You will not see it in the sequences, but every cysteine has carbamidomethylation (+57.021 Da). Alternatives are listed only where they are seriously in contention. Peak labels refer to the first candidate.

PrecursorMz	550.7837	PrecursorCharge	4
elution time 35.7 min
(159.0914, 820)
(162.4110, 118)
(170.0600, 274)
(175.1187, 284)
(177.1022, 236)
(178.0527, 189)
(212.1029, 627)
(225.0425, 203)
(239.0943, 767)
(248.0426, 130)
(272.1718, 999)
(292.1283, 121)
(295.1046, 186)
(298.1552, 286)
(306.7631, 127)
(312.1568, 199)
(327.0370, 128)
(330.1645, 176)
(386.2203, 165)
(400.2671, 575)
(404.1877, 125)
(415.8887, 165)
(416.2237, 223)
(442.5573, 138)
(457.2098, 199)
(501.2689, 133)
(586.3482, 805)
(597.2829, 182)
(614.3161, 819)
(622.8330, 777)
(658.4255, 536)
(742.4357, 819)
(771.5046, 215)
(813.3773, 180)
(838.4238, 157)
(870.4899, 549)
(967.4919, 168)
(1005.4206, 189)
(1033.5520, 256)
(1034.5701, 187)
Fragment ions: 159.0914 -> imm. W, 175.1187 -> y1, 212.1029 -> internal NP, 272.1718 -> y2, 292.1283 -> internal YQ, 298.1552 -> b2-NH3, 386.2203 -> b3, 400.2671 -> y3, 457.2098 -> internal PMID, 586.3482 -> y4, 597.2829 -> b5-NH3, 614.3161 -> b5, 622.8330 -> y10++, 742.4357 -> y6, 870.4899 -> y7, 1033.5520 -> y8
Suggested sequence: WKAPMIDNPNYQGVWKPR
Certainty: 99%
Next best: none found
Error: +0.4 ppm
Matched intensity: 62%
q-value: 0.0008
Measured neutral mass: 2199.106 Da
Order not fixed by the main ion series: W1-A3, P4-M5, I6-N8, P9-N10, G13-V14

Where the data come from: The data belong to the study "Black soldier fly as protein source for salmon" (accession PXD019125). The analysed material came from Salmo salar. The study tested how diets with graded levels of black soldier fly larvae meal or paste, replacing part of the protein of a fishmeal and plant protein control diet, affect gut health, immune response and the skin mucus proteome of pre-smolt Atlantic salmon. Seven diets (two controls, three larvae meal levels, two larvae paste levels) were fed to triplicate tanks for seven weeks, and skin mucus from three fish per diet was analysed by label-free proteomics. The sample: material: skin mucus; time: 7 weeks of feeding. Digestion was done with trypsin. The peptide ions were fragmented by HCD; the mass spectrometer was Q Exactive.